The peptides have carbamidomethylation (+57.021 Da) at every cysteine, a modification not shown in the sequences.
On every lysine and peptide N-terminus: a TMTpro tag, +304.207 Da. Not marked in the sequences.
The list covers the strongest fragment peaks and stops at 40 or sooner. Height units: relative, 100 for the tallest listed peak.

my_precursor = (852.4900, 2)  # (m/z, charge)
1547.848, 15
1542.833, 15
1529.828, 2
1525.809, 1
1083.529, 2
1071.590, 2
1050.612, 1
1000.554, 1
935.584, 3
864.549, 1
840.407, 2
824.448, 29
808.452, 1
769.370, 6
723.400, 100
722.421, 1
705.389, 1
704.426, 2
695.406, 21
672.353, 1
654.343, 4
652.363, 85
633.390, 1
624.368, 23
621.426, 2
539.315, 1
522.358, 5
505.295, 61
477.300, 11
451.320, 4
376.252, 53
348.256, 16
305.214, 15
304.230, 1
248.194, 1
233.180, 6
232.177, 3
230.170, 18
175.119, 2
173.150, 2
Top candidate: GTGIAAQTAGIAAAAR (60%); other (40%)
Precursor neutral mass: 1702.965 Da
Explained peaks:
1547.848, 15 (unassigned)
1542.833, 15 (unassigned)
1529.828, 2 (unassigned)
1525.809, 1 (unassigned)
1083.529, 2 (unassigned)
1071.590, 2 (y12)
1050.612, 1 (unassigned)
1000.554, 1 (y11)
935.584, 3 (unassigned)
864.549, 1 (unassigned)
840.407, 2 (unassigned)
824.448, 29 (unassigned)
808.452, 1 (unassigned)
769.370, 6 (unassigned)
723.400, 100 (unassigned)
722.421, 1 (unassigned)
705.389, 1 (unassigned)
704.426, 2 (b5)
695.406, 21 (unassigned)
672.353, 1 (unassigned)
654.343, 4 (unassigned)
652.363, 85 (unassigned)
633.390, 1 (b4)
624.368, 23 (unassigned)
621.426, 2 (unassigned)
539.315, 1 (unassigned)
522.358, 5 (unassigned)
505.295, 61 (unassigned)
477.300, 11 (unassigned)
451.320, 4 (unassigned)
376.252, 53 (unassigned)
348.256, 16 (unassigned)
305.214, 15 (tag ion)
304.230, 1 (unassigned)
248.194, 1 (unassigned)
233.180, 6 (unassigned)
232.177, 3 (unassigned)
230.170, 18 (unassigned)
175.119, 2 (y1)
173.150, 2 (unassigned)

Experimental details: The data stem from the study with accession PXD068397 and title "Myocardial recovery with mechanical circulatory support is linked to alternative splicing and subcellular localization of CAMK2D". The sample was taken from Homo sapiens. The study seeks molecular signatures of myocardial recovery (reverse remodeling) after left ventricular assist device support in heart failure. Paired pre- and post-LVAD myocardial samples from responders and non-responders, plus non-failing control hearts, were profiled by RNA-seq and TMT proteomics and phosphoproteomics, with follow-up in rodent cardiomyocytes and engineered heart tissues. The enzyme used for digestion was trypsin. The instrument was Q Exactive HF-X. Peaks come from MaxQuant's processed lists, in which most multiply charged fragments are given as 1+.